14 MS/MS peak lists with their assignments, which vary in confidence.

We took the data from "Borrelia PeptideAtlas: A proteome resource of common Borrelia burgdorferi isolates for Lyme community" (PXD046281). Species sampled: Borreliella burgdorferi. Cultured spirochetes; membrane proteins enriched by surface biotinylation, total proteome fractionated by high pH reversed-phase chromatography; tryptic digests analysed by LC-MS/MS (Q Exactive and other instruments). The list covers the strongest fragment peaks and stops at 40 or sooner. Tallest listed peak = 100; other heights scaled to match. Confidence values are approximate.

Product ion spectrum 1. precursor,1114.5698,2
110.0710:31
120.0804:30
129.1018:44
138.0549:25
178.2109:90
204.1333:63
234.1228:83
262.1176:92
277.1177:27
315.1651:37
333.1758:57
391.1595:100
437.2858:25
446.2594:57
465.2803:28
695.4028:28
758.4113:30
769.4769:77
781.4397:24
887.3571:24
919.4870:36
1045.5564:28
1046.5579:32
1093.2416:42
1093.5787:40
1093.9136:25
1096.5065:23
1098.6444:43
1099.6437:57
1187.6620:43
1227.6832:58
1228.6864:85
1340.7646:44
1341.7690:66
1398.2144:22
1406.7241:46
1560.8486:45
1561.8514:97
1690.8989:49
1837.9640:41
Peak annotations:
* 204.1333 = y2 +GK
* 333.1758 = y3 +E
* 446.2594 = y4 +I
* 769.4769 = y7 +PII
* 1099.6437 = y10 +SN(deam)K
* 1228.6864 = y11 +E
* 1341.7690 = y12 +I
* 1561.8514 = y14 +GY
* 781.4397 = y14++
* 1690.8989 = y15 +E
* 1837.9640 = y16 +F
* 919.4870 = y16++
* 262.1176 = b2 +NF
* 391.1595 = b3 +E
* 887.3571 = b7
* 129.1018 = y1-H2O
* 315.1651 = y3-H2O
* 234.1228 = a2
* 277.1177 = int FE
* 120.0804 = imm. F
Assignment: NFEFEGYIESN(deam)KPIIIEGK
How sure: high
Close rivals: none close

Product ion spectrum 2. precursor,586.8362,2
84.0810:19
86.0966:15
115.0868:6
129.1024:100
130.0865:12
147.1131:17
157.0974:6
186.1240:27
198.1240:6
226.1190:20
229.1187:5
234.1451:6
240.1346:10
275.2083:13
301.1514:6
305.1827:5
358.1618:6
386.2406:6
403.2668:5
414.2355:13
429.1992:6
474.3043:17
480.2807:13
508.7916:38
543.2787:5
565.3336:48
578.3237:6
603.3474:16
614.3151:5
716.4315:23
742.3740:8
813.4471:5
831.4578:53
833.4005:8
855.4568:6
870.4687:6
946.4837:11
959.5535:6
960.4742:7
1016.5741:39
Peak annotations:
* 147.1131 = y1 +K
* 275.2083 = y2 +K
* 403.2668 = y3 +Q
* 474.3043 = y4 +A
* 603.3474 = y5 +E
* 716.4315 = y6 +L
* 831.4578 = y7 +D
* 959.5535 = y8 +K
* 480.2807 = y8++
* 1016.5741 = y9 +G
* 508.7916 = y9++
* 129.1024 = y1-H2O
* 130.0865 = y1-NH3
* 386.2406 = y3-NH3
* 813.4471 = y7-H2O
* 186.1240 = int GK
* 229.1187 = int DL
* 301.1514 = int GKD
* 358.1618 = int DLE
* 414.2355 = int GKDL
* 429.1992 = int DLEA
* 84.0810 = imm. K-NH3
* 86.0966 = imm. L/I
Assignment: (ac)-IGKDLEAQKK isolated at M+1
How sure: high
Close rivals: none close

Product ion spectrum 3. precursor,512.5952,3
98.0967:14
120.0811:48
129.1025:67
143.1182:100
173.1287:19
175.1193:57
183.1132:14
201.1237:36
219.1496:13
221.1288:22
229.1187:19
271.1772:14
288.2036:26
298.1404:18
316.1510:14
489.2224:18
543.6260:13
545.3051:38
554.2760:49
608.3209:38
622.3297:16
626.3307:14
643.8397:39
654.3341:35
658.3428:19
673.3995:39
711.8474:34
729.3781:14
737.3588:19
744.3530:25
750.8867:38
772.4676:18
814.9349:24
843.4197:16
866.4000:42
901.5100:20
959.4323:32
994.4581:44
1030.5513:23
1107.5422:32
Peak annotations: nothing assigned
Assignment: unknown

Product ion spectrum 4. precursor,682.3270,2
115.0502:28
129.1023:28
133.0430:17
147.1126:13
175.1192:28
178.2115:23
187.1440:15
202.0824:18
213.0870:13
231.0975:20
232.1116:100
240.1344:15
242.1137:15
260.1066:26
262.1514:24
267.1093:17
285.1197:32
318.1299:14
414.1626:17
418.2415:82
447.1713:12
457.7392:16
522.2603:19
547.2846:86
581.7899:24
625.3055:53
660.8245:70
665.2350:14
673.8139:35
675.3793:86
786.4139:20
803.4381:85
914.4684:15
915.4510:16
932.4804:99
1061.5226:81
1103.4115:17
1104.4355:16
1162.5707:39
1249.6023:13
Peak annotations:
* 175.1192 = y1 +R
* 262.1514 = y2 +S
* 418.2415 = y4 +GV
* 547.2846 = y5 +E
* 675.3793 = y6 +K
* 803.4381 = y7 +Q
* 932.4804 = y8 +E
* 1061.5226 = y9 +E
* 1162.5707 = y10 +T
* 581.7899 = y10++
* 1249.6023 = y11 +S
* 625.3055 = y11++
* 786.4139 = y7-NH3
* 914.4684 = y8-H2O
* 915.4510 = y8-NH3
* 457.7392 = y8-H2O++
* 522.2603 = y9-H2O++
* 213.0870 = int TE-H2O
* 231.0975 = int TE
* 318.1299 = int STE
* 447.1713 = int STEE
Assignment: (ac)-ASTEEQKEGVSR isolated at M+1
How sure: high
Close rivals: none close

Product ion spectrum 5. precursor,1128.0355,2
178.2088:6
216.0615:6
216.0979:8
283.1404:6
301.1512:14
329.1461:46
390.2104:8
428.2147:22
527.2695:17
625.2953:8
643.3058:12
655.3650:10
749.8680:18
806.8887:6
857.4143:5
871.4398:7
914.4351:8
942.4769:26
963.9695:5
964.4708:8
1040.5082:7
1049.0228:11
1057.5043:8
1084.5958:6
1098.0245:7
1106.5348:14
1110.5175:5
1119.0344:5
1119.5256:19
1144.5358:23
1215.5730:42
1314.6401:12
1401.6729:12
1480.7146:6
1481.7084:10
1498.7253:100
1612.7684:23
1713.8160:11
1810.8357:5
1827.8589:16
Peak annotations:
* 390.2104 = y3 +TNR
* 527.2695 = y4 +H
* 655.3650 = y5 +K
* 871.4398 = y7 +SE
* 942.4769 = y8 +A
* 1057.5043 = y9 +D
* 1144.5358 = y10 +S
* 1215.5730 = y11 +A
* 1314.6401 = y12 +V
* 1401.6729 = y13 +S
* 1498.7253 = y14 +P
* 749.8680 = y14++
* 1612.7684 = y15 +N
* 806.8887 = y15++
* 1713.8160 = y16 +T
* 857.4143 = y16++
* 1827.8589 = y17 +N
* 914.4351 = y17++
* 963.9695 = y18++ +V
* 1049.0228 = y20++ +GI
* 1480.7146 = y14-H2O
* 1481.7084 = y14-NH3
* 1810.8357 = y17-NH3
* 1119.0344 = parent-NH3++
* 216.0979 = int NT
* 964.4708 = y18++ M+1
* 1119.5256 = parent-NH3++ M+1
Assignment: (ac)-DGIVNTNPSVASDASEKHTNR isolated at M+1
How sure: very high
Close rivals: none close

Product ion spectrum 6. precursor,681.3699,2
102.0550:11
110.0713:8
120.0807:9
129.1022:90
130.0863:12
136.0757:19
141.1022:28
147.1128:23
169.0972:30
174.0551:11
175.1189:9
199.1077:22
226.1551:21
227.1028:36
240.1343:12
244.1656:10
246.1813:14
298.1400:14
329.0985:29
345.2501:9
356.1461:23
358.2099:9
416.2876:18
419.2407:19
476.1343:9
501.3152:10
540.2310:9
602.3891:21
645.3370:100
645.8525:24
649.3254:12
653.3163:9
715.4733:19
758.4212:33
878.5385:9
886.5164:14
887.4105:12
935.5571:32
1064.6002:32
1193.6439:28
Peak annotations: nothing assigned
Assignment: unknown

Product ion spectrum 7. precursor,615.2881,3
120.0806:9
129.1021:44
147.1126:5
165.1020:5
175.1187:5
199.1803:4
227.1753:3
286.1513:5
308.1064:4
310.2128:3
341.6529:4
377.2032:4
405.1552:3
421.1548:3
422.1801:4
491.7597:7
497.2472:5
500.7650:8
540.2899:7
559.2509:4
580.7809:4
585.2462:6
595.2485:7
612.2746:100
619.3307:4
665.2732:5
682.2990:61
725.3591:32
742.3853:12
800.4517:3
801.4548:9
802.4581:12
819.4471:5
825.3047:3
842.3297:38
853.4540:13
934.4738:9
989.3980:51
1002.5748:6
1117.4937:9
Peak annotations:
* 175.1187 = y1 +R
* 422.1801 = y3 +C(cam)S
* 585.2462 = y4 +Y
* 682.2990 = y5 +P
* 341.6529 = y5++
* 842.3297 = y6 +C(cam)
* 989.3980 = y7 +F
* 1117.4937 = y8 +K
* 559.2509 = y8++
* 286.1513 = b2 +RE
* 497.2472 = b4 +PN
* 612.2746 = b5 +D
* 725.3591 = b6 +I
* 853.4540 = b7 +K
* 500.7650 = b8++ +F
* 580.7809 = b9++ +C(cam)
* 405.1552 = y3-NH3
* 665.2732 = y5-NH3
* 825.3047 = y6-NH3
* 595.2485 = b5-NH3
* 491.7597 = b8-H2O++
* 308.1064 = int FC(cam)
* 421.1548 = int C(cam)PY
* 120.0806 = imm. F
Assignment: REPNDIKFC(cam)PYC(cam)SR isolated at M+2
How sure: very high
Close rivals: none close

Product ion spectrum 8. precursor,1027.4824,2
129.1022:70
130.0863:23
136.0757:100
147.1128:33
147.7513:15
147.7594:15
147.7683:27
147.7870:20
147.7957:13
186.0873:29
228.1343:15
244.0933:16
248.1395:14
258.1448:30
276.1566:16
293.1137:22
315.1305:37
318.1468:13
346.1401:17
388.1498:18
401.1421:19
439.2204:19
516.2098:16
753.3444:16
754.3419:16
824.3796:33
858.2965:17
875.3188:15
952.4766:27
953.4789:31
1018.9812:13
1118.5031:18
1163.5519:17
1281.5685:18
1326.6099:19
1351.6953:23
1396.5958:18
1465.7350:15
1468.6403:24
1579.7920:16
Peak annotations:
* 147.1128 = y1 +K
* 276.1566 = y2 +E
* 439.2204 = y3 +Y
* 753.3444 = y6 +ENA
* 824.3796 = y7 +A
* 952.4766 = y8 +K
* 346.1401 = b3 +(pyro)-QAY
* 875.3188 = b8
* 129.1022 = y1-H2O
* 130.0863 = y1-NH3
* 258.1448 = y2-H2O
* 858.2965 = b8-NH3
* 318.1468 = a3
* 315.1305 = int AEN
* 401.1421 = int NNGD
* 136.0757 = imm. Y
* 754.3419 = y6 M+1
* 953.4789 = y8 M+1
Assignment: (pyro)-QAYENNGDLLKAENAYEK isolated at M+1
How sure: high
Close rivals: none close

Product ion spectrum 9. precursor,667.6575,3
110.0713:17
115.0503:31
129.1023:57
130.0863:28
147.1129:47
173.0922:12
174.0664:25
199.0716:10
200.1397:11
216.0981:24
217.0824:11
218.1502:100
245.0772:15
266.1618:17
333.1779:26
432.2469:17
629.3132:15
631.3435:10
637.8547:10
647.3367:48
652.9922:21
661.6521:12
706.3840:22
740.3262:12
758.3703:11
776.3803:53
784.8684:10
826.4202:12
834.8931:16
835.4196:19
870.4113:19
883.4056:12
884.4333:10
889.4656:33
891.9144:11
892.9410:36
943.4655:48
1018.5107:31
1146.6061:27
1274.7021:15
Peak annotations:
* 147.1129 = y1 +K
* 218.1502 = y2 +A
* 333.1779 = y3 +D
* 432.2469 = y4 +V
* 647.3367 = y6 +SQ
* 776.3803 = y7 +E
* 889.4656 = y8 +I
* 1018.5107 = y9 +E
* 1146.6061 = y10 +K
* 1274.7021 = y11 +K
* 637.8547 = y11++
* 706.3840 = y12++ +H
* 835.4196 = y14++ +EE
* 892.9410 = y15++ +D
* 943.4655 = y16++ +T
* 629.3132 = y16+++
* 129.1023 = y1-H2O
* 130.0863 = y1-NH3
* 200.1397 = y2-H2O
* 758.3703 = y7-H2O
* 826.4202 = y14-H2O++
* 884.4333 = y15-NH3++
* 199.0716 = int TD-H2O
* 216.0981 = int SQ
* 217.0824 = int TD
* 245.0772 = int DE
* 266.1618 = int HK
* 110.0713 = imm. H
Assignment: (ac)-ATDEEHKKEIESQVDAK isolated at M+2
How sure: very high
Close rivals: none close

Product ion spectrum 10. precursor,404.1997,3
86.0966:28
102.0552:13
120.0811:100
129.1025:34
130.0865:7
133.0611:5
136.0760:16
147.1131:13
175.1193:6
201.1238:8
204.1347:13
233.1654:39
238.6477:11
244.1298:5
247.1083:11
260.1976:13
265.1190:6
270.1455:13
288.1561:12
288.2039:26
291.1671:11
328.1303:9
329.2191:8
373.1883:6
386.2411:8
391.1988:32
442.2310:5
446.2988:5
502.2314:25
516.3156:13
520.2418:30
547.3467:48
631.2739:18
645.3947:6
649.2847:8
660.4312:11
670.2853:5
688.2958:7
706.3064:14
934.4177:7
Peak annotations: nothing assigned
Assignment: no peptide assigned

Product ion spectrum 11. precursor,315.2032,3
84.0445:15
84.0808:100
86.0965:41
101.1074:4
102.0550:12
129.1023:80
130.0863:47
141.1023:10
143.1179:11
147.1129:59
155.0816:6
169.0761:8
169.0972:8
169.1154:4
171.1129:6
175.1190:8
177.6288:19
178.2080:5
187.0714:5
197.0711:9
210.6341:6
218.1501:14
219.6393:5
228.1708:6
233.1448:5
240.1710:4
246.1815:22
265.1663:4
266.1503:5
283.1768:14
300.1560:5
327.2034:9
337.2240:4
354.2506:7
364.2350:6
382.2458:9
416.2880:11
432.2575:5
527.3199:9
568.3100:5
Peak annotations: nothing assigned
Assignment: unknown

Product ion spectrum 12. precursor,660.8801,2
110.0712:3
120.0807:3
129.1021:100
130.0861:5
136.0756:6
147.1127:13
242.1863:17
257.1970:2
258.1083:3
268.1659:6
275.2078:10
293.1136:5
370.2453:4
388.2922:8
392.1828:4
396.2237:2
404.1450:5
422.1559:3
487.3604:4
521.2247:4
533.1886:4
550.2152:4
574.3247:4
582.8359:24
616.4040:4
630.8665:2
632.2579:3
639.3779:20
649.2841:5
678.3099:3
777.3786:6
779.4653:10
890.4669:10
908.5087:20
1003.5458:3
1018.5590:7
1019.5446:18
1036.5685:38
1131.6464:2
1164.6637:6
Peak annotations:
* 147.1127 = y1 +K
* 275.2078 = y2 +K
* 388.2922 = y3 +L
* 487.3604 = y4 +V
* 616.4040 = y5 +E
* 779.4653 = y6 +Y
* 908.5087 = y7 +E
* 1036.5685 = y8 +Q
* 1164.6637 = y9 +K
* 582.8359 = y9++
* 129.1021 = y1-H2O
* 130.0861 = y1-NH3
* 257.1970 = y2-H2O
* 1018.5590 = y8-H2O
* 1019.5446 = y8-NH3
* 574.3247 = y9-NH3++
* 242.1863 = int LK
* 258.1083 = int QE
* 293.1136 = int EY
* 392.1828 = int YEV
* 404.1450 = int EYE-H2O
* 422.1559 = int EYE
* 521.2247 = int EYEV
* 550.2152 = int QEYE
* 136.0756 = imm. Y
Assignment: (ac)-IKQEYEVLKK isolated at M+1
How sure: high
Close rivals: none close

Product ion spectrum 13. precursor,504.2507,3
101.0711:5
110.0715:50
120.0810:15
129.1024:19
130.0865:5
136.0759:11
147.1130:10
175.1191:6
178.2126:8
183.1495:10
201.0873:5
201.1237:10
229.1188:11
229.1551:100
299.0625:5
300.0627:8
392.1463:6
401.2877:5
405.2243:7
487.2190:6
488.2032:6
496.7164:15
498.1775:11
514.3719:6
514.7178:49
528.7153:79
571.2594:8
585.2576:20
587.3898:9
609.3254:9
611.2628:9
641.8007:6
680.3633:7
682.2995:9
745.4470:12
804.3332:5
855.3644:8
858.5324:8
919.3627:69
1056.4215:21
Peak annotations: nothing assigned
Assignment: unassigned

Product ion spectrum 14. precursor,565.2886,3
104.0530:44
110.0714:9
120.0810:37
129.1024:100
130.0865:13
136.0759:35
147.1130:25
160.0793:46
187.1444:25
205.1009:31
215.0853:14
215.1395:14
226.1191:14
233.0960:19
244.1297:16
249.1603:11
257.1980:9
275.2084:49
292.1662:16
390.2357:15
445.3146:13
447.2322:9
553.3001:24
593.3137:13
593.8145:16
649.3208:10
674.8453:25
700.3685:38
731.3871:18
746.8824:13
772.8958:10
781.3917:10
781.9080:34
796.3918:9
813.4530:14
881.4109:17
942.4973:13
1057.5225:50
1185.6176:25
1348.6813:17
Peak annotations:
* 147.1130 = y1 +K
* 275.2084 = y2 +K
* 390.2357 = y3 +D
* 553.3001 = y4 +Y
* 700.3685 = y5 +F
* 813.4530 = y6 +I
* 129.1024 = y1-H2O
* 130.0865 = y1-NH3
* 257.1980 = y2-H2O
* 120.0810 = imm. F
* 136.0759 = imm. Y
Assignment: (pyro)-ESS(ph)VFLRIFYDKK
How sure: low
Close rivals: (pyro)-ES(ph)SVFLRIFYDKK, very low
Too few site-determining ions to place the modification firmly.